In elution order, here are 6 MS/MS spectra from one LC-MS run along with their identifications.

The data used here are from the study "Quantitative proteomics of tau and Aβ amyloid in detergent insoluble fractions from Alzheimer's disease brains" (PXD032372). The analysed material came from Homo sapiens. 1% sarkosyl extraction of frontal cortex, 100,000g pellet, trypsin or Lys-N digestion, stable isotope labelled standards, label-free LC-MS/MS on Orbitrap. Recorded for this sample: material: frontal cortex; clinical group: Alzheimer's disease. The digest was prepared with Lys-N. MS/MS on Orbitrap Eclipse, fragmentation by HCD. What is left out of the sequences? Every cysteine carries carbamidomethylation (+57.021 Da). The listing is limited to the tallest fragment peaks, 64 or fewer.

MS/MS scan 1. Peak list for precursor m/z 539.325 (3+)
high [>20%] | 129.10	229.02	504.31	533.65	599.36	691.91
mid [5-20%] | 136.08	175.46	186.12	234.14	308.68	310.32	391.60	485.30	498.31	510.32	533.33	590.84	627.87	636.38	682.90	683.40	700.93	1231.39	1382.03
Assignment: KRRTVSLQIDGKKS
Estimated probability: 90%
Other contenders: nothing close
PTMs: none | Matched intensity: 51% | Measured neutral mass: 1614.953 Da | Order not fixed by the main ion series: K1-Q8, I9-D10, K13-S14
Peak labels:
b12^2: 691.91
b10^2: 599.36
precursor-NH3^3: 533.65
b11^2: 627.87
y2: 234.14
b12-NH3^2: 683.40
precursor-H2O^3: 533.33
b8^2: 485.30
int(GK): 186.12
b10-NH3^2: 590.84

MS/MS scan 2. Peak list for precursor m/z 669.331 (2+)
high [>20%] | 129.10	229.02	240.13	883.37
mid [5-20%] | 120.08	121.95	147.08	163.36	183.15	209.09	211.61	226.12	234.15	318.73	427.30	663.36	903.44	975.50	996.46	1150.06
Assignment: KNVIFEDEEKS
Estimated probability: 90%
Other contenders: nothing close
PTMs: none | Matched intensity: 27% | Measured neutral mass: 1336.647 Da | Order not fixed by the main ion series: K1-V3, F5-E8, K10-S11
Peak labels:
y7: 883.37
y8: 996.46
b2-NH3: 226.12
immonium F: 120.08
b8: 975.50
y2: 234.15

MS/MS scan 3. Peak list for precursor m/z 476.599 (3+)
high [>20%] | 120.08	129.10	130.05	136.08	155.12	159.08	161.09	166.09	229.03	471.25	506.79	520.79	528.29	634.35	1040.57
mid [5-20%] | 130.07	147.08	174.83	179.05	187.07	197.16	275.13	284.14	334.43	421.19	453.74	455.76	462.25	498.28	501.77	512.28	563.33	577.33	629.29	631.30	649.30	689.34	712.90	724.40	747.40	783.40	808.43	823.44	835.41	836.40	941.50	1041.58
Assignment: KGPLKNTSDVINAA
Estimated probability: 90%
Other contenders: nothing close
PTMs: none | Matched intensity: 25% | Measured neutral mass: 1426.775 Da | Order not fixed by the main ion series: K1-T7, S8-D9
Peak labels:
b10^2: 520.79
b9^2: 471.25
y2: 161.09
b10: 1040.57
b12^2: 634.35
b9: 941.50
b9-H2O^2: 462.25
b11^2: 577.33
y7: 689.34
b10-NH3^2: 512.28

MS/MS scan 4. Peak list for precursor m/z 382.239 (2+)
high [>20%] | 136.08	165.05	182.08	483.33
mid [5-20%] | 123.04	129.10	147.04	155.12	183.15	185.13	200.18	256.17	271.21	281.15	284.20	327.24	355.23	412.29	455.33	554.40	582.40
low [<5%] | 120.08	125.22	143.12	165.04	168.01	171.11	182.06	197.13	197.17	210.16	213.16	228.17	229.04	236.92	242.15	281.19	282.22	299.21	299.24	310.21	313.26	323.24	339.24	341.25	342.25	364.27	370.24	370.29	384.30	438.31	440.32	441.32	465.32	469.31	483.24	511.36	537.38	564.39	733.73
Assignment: KVLAAVY
Estimated probability: 99%
Other contenders: nothing close
PTMs: none | Matched intensity: 65% | Measured neutral mass: 762.463 Da | Order not fixed by the main ion series: K1-V2
Peak labels:
y1: 182.08
immonium Y: 136.08
b5: 483.33
b6: 582.40
a5: 455.33
int(LAA): 256.17
a6: 554.40
int(VLAA): 355.23
b4: 412.29
a2: 200.18
y2: 281.15
int(LA): 185.13
int(VLA): 284.20
b3: 341.25
b3-H2O: 323.24
b5-H2O: 465.32
int(VL): 213.16
int(AAV): 242.15
int(AV-CO): 143.12
b2-H2O: 210.16
b2: 228.17
a3: 313.26
b6-H2O: 564.39
int(AV): 171.11

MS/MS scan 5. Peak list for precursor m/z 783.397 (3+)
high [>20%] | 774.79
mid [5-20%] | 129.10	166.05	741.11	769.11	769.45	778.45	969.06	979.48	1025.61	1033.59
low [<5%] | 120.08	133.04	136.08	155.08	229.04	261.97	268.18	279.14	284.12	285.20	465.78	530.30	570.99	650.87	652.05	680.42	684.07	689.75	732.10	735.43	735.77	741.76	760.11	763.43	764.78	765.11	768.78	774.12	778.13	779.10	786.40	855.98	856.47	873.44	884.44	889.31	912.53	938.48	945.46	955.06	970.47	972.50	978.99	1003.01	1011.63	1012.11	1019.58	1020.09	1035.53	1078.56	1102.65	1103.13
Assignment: KSSEIEQAVQSLDRNGVDLLM[Oxidation]
Estimated probability: 90%
Other contenders: nothing close
PTMs: oxidation on M21 | Matched intensity: 7% | Measured neutral mass: 2347.169 Da | Order not fixed by the main ion series: K1-A8, Q10-R14, N15-D18
Peak labels:
y1: 166.05
b18^2: 978.99
y2: 279.14
b19^2: 1035.53
b8: 873.44
b14^2: 786.40
b9: 972.50
b18-NH3^2: 970.47

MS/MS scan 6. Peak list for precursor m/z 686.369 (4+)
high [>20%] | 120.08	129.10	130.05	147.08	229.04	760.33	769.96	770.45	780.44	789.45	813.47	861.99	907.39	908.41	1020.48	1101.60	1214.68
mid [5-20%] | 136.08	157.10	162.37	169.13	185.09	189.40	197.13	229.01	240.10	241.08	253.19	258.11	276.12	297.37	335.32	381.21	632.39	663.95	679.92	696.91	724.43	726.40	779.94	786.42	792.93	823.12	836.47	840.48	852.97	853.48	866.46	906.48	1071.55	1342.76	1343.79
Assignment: KEGCEVGFIPSPVKLDSLRLLQEQ
Estimated probability: 90%
Other contenders: nothing close
PTMs: only the fixed ones | Matched intensity: 63% | Measured neutral mass: 2741.447 Da | Order not fixed by the main ion series: K1-G7, P12-V13, D16-L21
Peak labels:
b8: 907.39
int(VG-CO): 129.10
immonium F: 120.08
y15^2: 861.99
y1: 147.08
b7: 760.33
b9: 1020.48
y10: 1214.68
y14^2: 813.47
b21^3: 780.44
y1-NH3: 130.05
y13^2: 769.96
y9: 1101.60
y2-H2O: 258.11
y11: 1342.76
int(PS): 185.09
int(VG): 157.10
y15-NH3^2: 853.48
int(PV-CO): 169.13
int(PV): 197.13
b22^3: 823.12
y15-H2O^2: 852.97
y2: 276.12